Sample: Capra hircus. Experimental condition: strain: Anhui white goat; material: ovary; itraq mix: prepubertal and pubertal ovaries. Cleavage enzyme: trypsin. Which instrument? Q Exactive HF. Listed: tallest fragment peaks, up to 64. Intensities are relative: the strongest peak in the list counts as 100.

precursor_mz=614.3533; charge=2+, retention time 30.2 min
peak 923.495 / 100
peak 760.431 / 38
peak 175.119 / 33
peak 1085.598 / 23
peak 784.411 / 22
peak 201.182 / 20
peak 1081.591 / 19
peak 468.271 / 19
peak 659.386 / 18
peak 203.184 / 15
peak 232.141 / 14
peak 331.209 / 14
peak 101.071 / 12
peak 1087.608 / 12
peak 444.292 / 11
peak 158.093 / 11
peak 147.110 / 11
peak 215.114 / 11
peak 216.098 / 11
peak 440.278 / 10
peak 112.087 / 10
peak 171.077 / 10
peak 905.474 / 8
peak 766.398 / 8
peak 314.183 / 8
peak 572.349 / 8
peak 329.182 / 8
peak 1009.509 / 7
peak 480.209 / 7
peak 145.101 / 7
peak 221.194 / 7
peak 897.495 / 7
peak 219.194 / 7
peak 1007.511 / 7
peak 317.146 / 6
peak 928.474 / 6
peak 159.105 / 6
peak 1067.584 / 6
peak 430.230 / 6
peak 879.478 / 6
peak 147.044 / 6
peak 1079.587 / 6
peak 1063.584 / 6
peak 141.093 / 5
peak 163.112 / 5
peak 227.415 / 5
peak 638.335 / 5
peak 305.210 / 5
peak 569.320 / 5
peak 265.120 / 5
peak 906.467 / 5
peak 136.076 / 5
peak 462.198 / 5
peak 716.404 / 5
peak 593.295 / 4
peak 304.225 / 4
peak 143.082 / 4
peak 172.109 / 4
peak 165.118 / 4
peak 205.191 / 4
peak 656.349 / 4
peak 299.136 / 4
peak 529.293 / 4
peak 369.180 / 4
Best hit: (+304.21)-YTSQIVGR
How sure: confident, 99%
Runners-up: none in contention
Mass error: -0.4 ppm
Share of listed intensity explained: 45%
Cleavages seen: 7 of 7
Marked peaks: 760.431 y7, 175.119 y1, 784.411 b4, 468.271 b1, 659.386 y6, 232.141 y2, 331.209 y3, 101.071 Imm-Q, 444.292 y4, 158.093 y1-17, 215.114 y2-17, 440.278 a1, 112.087 Imm-R-17, 766.398 b4-18, 314.183 y3-17, 572.349 y5, 329.182 SQI internal, 897.495 b5, 317.146 TSQ internal, 430.230 TSQI internal, 879.478 b5-18, 638.335 b3-18, 305.210 tag ion, 569.320 b2, 136.076 Imm-Y, 656.349 b3, 299.136 TSQ-18 internal